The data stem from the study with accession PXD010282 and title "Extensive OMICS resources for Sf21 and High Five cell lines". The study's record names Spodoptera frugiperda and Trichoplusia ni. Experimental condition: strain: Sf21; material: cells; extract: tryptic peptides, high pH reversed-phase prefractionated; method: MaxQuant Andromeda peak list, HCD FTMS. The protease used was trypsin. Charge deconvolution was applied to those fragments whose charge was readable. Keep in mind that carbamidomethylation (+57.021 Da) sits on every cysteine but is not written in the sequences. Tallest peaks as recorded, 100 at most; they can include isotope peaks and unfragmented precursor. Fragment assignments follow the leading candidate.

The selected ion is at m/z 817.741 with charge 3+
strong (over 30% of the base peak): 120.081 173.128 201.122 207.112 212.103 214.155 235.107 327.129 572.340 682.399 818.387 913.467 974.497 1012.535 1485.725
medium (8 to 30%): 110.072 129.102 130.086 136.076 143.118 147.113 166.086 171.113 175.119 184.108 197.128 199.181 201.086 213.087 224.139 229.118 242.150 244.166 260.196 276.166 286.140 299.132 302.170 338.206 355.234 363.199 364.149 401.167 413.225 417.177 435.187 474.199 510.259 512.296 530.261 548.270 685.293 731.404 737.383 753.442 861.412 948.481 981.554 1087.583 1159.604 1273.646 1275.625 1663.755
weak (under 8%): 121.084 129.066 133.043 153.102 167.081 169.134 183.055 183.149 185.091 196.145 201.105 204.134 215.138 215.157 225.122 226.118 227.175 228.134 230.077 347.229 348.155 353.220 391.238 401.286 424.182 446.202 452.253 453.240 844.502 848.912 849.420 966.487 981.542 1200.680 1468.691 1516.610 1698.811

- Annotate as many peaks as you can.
  y1 +R: 175.12
y2 +T: 276.17
y3 +H: 413.23
y4 +V: 512.30
y6 +GI: 682.40
y7 +A: 753.44
y8 +C: 913.47
y9 +V: 1012.54
y10 +F: 1159.60
y11 +N: 1273.65
y13 +PD: 1485.73
y15(2+) +PN: 848.91
b2 +QL: 242.15
b3 +L: 355.23
b9: 966.49
y13-17: 1468.69
b2-18: 224.14
b2-17: 225.12
b3-17: 338.21
b4-18: 452.25
b5-17: 510.26
b7-18: 737.38
b9-18: 948.48
a2: 214.16
int(AG): 129.07
int(GI-28): 143.12
int(GI): 171.11
int(PN-28): 184.11
int(DP-28): 185.09
int(LL-28): 199.18
int(LD-28): 201.12
int(PN): 212.10
int(DP): 213.09
int(LL): 227.18
int(LD): 229.12
int(DN): 230.08
int(LDG): 286.14
int(DPN): 327.13
int(DGID): 401.17
int(DPNP): 424.18
int(PDNF): 474.20
int(PNPDNF): 685.29
immonium H: 110.07
immonium F: 120.08
immonium C(cam): 133.04
immonium F M+1: 121.08
a2 M+1: 215.16
y15(2+) M+1: 849.42

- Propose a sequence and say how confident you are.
  QLLDGIDPNPDNFVCAGIVHTR
P(correct): 99%
Alternative assignments: none

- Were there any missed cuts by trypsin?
  No.